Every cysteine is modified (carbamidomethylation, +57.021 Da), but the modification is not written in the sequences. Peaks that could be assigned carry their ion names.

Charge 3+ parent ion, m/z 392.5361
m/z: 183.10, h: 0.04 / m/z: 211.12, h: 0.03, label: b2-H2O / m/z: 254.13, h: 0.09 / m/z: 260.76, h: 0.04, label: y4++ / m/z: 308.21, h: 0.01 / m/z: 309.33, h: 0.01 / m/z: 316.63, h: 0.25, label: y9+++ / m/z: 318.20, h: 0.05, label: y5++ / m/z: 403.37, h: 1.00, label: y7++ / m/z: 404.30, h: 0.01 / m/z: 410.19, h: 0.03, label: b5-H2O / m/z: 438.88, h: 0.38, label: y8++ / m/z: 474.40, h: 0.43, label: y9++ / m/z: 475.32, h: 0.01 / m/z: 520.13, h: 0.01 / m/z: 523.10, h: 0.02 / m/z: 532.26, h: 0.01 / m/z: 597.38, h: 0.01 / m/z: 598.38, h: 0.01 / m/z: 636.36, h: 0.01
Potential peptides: {"EVAAGLDHAHR": 0.99}
Modifications: none; Elemental formula: C49H78N18O16; Calculated monoisotopic mass: 1174.5843 Da; Mass error: +1.8 ppm; Explained intensity: 90%; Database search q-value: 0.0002; Precursor neutral mass: 1174.586 Da

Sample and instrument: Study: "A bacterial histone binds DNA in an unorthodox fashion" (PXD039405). Recorded for this sample: organism: Bdellovibrio bacteriovorus; material: cells; extract: sucrose gradient top fraction (soluble cytosolic proteins); method: LTQ Orbitrap Velos, CID, 120 min stepped gradient. Proteins were cut into peptides with trypsin. MS/MS fragmentation: CID. Low-resolution MS/MS; allow 0.5 m/z on fragment masses.